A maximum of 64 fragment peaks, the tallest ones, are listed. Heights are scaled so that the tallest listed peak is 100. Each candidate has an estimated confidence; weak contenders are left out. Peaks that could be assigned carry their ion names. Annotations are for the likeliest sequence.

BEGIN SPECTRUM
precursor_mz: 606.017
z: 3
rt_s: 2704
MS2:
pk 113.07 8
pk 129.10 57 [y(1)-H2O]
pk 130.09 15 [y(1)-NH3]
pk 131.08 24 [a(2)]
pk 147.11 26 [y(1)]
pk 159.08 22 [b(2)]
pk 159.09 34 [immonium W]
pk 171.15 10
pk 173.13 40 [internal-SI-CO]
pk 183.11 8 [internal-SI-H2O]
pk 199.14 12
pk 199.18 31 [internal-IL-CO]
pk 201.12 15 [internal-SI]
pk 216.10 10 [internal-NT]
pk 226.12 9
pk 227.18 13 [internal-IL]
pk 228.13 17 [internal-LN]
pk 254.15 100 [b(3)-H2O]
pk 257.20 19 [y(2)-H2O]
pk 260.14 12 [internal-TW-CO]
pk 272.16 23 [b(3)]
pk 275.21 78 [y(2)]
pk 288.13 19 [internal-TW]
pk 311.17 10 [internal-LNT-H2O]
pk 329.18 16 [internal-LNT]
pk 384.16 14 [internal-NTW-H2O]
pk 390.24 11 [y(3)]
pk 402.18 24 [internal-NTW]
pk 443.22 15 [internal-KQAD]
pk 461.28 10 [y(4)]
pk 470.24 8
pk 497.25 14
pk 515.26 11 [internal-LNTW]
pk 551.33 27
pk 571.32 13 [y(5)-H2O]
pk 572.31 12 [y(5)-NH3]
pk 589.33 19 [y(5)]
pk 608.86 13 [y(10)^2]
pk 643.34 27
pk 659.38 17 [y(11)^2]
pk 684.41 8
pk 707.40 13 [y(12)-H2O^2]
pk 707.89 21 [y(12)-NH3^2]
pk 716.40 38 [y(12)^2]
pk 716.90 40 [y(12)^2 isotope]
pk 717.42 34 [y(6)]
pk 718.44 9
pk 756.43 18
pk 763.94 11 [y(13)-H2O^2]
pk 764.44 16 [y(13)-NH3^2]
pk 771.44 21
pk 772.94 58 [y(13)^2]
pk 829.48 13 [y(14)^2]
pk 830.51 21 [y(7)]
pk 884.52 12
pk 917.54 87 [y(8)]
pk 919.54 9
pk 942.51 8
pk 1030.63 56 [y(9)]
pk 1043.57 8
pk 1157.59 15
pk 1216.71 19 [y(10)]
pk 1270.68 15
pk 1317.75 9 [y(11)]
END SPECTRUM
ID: ASILNTWISLKQADKK [0.99]
Formula: C82H138N22O24; Theoretical neutral mass: 1815.0254 Da; Share of listed intensity explained: 83%; Bonds covered: 14 of 15; Protein match: Bifunctional phosphoribosylaminoimidazole carboxylase/phosphoribosylaminoimidazole succinocarboxamide synthetase (PAICS, P22234); Protein positions: 404-419; Order not fixed by the main ion series: A1-S2

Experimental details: Species of origin: Homo sapiens. Enzyme used for proteolysis: trypsin. Fragmentation method: HCD.